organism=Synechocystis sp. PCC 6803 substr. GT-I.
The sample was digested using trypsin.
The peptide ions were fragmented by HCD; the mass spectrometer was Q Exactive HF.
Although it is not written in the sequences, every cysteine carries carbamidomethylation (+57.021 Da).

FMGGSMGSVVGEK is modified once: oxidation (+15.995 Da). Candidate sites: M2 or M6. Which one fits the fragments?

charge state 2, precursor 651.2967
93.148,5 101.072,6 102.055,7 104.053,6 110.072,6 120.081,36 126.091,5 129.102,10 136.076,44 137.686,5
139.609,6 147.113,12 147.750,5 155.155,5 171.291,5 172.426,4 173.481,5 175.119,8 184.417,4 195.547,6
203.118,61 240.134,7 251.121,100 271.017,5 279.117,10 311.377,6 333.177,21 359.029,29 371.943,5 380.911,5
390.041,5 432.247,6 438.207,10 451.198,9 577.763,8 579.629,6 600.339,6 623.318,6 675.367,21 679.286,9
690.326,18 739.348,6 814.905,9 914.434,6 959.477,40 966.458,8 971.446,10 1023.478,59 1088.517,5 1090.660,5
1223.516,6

Take b2 at 279.117, y10 at 966.458 and y11 at 1023.478: this evidence fits M6 and not M2. So it is M6: FMGGSM(+15.99)GSVVGEK.

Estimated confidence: very high
Fragment assignments: 102.055: immonium E; 104.053: immonium M; 120.081: immonium F; 129.102: y1-H2O; 147.113: y1; 251.121: a2; 279.117: b2; 333.177: y3; 432.247: y4; 577.763: y12 2+; 600.339: y6-H2O; 675.367: y7; 959.477: y11-CH4SO; 966.458: y10; 1023.478: y11